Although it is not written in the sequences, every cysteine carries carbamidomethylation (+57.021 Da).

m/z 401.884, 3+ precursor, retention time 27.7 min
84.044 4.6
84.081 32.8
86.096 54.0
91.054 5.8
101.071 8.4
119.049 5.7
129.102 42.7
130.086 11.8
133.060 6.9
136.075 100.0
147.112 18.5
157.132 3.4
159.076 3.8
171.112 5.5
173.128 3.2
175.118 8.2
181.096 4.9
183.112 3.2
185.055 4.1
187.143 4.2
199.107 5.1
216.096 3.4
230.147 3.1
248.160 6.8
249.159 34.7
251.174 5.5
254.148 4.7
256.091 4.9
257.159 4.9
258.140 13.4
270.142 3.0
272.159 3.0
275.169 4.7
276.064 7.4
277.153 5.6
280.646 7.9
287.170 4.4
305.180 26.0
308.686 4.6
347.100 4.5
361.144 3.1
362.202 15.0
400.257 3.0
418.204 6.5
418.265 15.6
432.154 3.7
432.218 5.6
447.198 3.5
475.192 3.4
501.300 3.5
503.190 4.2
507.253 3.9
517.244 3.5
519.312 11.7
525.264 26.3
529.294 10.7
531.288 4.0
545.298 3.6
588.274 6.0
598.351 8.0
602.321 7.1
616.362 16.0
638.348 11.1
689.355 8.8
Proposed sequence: LKDCAPTIGTK
Conf.: 0.99
Modifications: only the fixed ones; Molecular formula: C51H90N14O17S; Theoretical neutral mass: 1202.6329 Da; Share of listed intensity explained: 44%; Bond coverage: 7 of 10; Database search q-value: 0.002; Specificity: one end was not made by the enzyme; Order taken from the database: L1-C4
Fragment ions:
| m/z | ion |
|---|---|
| 86.096 | L/I immonium |
| 129.102 | y1-H2O |
| 84.081 | K-NH3 immonium |
| 305.180 | y3 |
| 147.112 | y1 |
| 616.362 | y6 |
| 418.265 | y4 |
| 130.086 | y1-NH3 |
| 519.312 | y5 |
| 598.351 | y6-H2O |
| 602.321 | p 2+ |
| 248.160 | y2 |
| 588.274 | b5 |
| 254.148 | int TIG-H2O |
| 308.686 | y6 2+ |
| 347.100 | int DCA |
| 287.170 | y3-H2O |
| 501.300 | y5-H2O |
| 517.244 | b4 |
| 475.192 | int KDCA |
| 230.147 | y2-H2O |
| 270.142 | int APT |
| 400.257 | y4-H2O |
| 272.159 | int TIG |

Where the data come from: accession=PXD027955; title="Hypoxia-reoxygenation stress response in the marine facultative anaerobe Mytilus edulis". The biological material was derived from Mytilus edulis. Proteolysis was carried out with trypsin. The instrument used was Q Exactive.